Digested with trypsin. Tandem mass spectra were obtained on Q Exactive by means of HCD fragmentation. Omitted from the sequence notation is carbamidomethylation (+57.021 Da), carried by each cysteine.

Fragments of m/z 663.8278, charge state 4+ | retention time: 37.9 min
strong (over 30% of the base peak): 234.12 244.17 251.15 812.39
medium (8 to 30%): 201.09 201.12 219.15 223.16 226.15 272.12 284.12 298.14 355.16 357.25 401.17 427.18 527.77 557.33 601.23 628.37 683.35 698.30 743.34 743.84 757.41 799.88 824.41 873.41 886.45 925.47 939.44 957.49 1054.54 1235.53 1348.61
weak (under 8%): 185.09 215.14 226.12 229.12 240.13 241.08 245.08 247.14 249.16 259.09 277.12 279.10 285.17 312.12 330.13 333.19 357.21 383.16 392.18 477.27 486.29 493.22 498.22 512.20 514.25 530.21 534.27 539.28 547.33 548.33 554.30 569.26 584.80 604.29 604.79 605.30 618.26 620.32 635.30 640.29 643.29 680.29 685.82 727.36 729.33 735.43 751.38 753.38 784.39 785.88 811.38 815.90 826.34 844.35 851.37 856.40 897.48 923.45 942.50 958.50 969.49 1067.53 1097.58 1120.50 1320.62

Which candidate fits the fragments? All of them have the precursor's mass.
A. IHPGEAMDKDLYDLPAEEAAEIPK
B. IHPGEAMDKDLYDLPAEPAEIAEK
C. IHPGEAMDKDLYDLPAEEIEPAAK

Candidate A: IHPGEAMDKDLYDLPAEEAAEIPK. Tally of matched b and y ions: 18 for A, 14 for B and 16 for C.

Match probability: 0.99
Peak assignments: 244.17 y2 | 357.25 y3 | 486.29 y4 | 557.33 y5 | 628.37 y6 | 757.41 y7 | 886.45 y8 | 957.49 y9 | 1054.54 y10 | 527.77 y10++ | 251.15 b2 | 534.27 b5 | 605.30 b6 | 851.37 b8 | 604.29 b11++ | 685.82 b12++ | 743.34 b13++ | 799.88 b14++ | 226.15 y2-H2O | 939.44 b17-H2O++ | 223.16 a2 | 272.12 int EAA | 284.12 int PGE | 298.14 int PAE | 312.12 int AEE-H2O | 330.13 int AEE | 355.16 int PGEA | 357.21 int KDL | 392.18 int DLY | 401.17 int AEEA | 427.18 int PAEE | 498.22 int PAEEA | 569.26 int PAEEAA | 604.79 b11++ 13C | 743.84 b13++ 13C
Likely also present: RQPTAEELKDALFCWK, 3+, precursor 664.67. Ions: 285.17 b2 | 333.19 y2 | 493.22 y3 | 554.30 b5 | 640.29 y4 | 683.35 b6 | 753.38 y5 | 812.39 b7 | 824.41 y6 | 925.47 b8 | 1067.53 y8